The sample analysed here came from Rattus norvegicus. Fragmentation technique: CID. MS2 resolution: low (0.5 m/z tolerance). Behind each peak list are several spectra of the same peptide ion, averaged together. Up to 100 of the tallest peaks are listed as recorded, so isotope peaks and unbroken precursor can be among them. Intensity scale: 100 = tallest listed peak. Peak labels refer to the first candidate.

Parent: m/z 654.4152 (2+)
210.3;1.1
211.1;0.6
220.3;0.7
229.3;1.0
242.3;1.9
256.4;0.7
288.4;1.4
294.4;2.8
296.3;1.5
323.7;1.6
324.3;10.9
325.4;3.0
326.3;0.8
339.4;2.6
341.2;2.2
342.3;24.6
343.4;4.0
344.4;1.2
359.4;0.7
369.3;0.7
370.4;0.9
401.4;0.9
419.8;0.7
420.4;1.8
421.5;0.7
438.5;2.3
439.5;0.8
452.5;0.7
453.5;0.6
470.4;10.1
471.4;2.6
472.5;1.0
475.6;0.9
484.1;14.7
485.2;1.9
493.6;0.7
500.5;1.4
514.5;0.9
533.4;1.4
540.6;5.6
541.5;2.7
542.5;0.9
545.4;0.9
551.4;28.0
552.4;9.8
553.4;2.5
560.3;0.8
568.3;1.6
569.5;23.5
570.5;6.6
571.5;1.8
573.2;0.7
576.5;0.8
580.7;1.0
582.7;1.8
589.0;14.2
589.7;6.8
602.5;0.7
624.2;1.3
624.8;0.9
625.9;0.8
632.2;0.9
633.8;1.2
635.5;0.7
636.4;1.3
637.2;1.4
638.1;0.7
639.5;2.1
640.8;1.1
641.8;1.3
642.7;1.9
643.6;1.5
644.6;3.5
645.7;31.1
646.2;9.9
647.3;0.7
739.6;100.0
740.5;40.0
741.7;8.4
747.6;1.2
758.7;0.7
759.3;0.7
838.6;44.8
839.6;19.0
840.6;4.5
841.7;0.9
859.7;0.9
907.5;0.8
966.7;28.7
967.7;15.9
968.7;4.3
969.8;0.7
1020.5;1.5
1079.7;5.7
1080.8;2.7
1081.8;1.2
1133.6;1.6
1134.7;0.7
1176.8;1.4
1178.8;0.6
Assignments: 739.6: y6 | 838.6: y7 +V | 966.7: y8 +K | 484.1: y8++ | 1079.7: y9 +I | 540.6: y9++ | 589.0: y10++ +P | 342.3: b3 +MPI | 470.4: b4 +K | 569.5: b5 +V | 324.3: b3-H2O | 551.4: b5-H2O | 645.7: parent-H2O++ | 471.4: b4 iso1 | 570.5: b5 iso1 | 740.5: y6 iso1 | 839.6: y7 iso1 | 967.7: y8 iso1 | 1080.8: y9 iso1
Best candidate: MPIKVPQLILR, confident, 99%
Modifications: none
Elemental formula: C61H110N16O13S
Theoretical neutral mass: 1306.8159 Da
Bond coverage: 5 of 10
From protein: Cytochrome P450 4B1 (Cyp4b1, P15129)
Location: 483-493
Taxon: Rattus norvegicus
Order taken from the database: P6-R11